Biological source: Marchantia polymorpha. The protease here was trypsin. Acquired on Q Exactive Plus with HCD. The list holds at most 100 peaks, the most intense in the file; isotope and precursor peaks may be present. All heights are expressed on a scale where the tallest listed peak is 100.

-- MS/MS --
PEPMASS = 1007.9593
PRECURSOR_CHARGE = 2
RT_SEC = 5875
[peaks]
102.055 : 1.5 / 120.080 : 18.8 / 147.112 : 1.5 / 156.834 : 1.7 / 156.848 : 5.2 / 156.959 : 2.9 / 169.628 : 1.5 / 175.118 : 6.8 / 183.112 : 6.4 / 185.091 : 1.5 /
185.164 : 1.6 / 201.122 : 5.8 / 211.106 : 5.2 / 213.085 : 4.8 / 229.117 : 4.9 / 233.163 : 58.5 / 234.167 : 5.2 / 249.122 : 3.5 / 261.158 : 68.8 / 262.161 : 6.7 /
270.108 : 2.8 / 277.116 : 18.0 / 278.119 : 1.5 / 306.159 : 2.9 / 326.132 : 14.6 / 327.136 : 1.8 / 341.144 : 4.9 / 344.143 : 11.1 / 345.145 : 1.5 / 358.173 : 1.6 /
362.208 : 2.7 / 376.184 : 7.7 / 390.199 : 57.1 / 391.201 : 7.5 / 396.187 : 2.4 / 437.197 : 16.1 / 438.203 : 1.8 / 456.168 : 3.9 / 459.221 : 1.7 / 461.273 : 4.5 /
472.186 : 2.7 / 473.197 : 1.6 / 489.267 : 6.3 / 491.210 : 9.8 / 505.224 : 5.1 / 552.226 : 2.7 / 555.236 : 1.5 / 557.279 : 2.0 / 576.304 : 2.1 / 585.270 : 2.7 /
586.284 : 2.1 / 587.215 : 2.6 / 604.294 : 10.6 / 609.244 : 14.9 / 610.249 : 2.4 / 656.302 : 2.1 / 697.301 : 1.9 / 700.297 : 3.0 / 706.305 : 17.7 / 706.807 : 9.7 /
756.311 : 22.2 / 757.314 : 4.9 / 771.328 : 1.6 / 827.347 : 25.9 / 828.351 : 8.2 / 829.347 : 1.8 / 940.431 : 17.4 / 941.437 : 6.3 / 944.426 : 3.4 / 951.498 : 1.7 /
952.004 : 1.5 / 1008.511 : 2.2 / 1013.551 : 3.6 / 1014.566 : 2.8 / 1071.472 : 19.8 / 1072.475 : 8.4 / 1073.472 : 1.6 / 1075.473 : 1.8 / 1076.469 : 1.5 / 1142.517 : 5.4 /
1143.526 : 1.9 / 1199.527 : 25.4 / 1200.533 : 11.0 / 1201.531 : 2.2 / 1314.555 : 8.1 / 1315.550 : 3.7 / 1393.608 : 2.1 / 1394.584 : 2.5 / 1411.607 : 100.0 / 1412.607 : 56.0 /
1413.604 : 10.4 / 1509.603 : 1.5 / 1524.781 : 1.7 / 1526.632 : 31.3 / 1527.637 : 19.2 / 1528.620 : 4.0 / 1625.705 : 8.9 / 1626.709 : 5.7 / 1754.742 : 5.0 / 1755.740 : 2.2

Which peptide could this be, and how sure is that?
{"LFEVDPDGAMLAFGDMMR": "confident"}

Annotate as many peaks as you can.
imm(E) at 102.055, imm(F) at 120.080, y1 at 175.118, int(DP-CO) at 185.091, int(EV-CO) at 201.122, int(EV-H2O) at 211.106, int(DP) at 213.085, int(EV) at 229.117, a2 at 233.163, a2 13C at 234.167, int(FE-CO) at 249.122, b2 at 261.158, b2 13C at 262.161, int(PDG) at 270.108, int(FE) at 277.116, int(FE) 13C at 278.119, y2 at 306.159, int(EVD-H2O) at 326.132, int(EVD-H2O) 13C at 327.136, int(PDGA) at 341.144, int(EVD) at 344.143, int(EVD) 13C at 345.145, int(FEV-H2O) at 358.173, a3 at 362.208, int(FEV) at 376.184, b3 at 390.199, b3 13C at 391.201, y3 at 437.197, y3 13C at 438.203, a4 at 461.273, int(PDGAM) at 472.186, b4 at 489.267, int(FEVD) at 491.210, y4 at 552.226, int(PDGAML) at 585.270, b5-H2O at 586.284, b5 at 604.294, y5 at 609.244, y5 13C at 610.249, y13-H2O^2 at 697.301, y13^2 at 706.305, y13^2 13C at 706.807, y6 at 756.311, y6 13C at 757.314, y7 at 827.347, y7 13C at 828.351, y8 at 940.431, y8 13C at 941.437, b9 at 944.426, y9 at 1071.472, y9 13C at 1072.475, y9 13C2 at 1073.472, b10 at 1075.473, b10 13C at 1076.469, y10 at 1142.517, y10 13C at 1143.526, y11 at 1199.527, y11 13C at 1200.533, y11 13C2 at 1201.531, y12 at 1314.555, y12 13C at 1315.550, y13-H2O at 1393.608, y13-NH3 at 1394.584, y13 at 1411.607, y13 13C at 1412.607, y13 13C2 at 1413.604, y14-NH3 at 1509.603, y14 at 1526.632, y14 13C at 1527.637, y15 at 1625.705, y15 13C at 1626.709, y16 at 1754.742, y16 13C at 1755.740

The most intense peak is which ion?
mz=1411.607; ion=y13; description=the last 13 residues (PDGAMLAFGDMMR), charge 1+

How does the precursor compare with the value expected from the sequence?
Theory gives m/z 1007.9572; the error is then +2.1 ppm.

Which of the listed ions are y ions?
y1, y2, y3, y4, y5, y6, y7, y8, y9, y10, y11, y12, y13, y14, y15 and y16.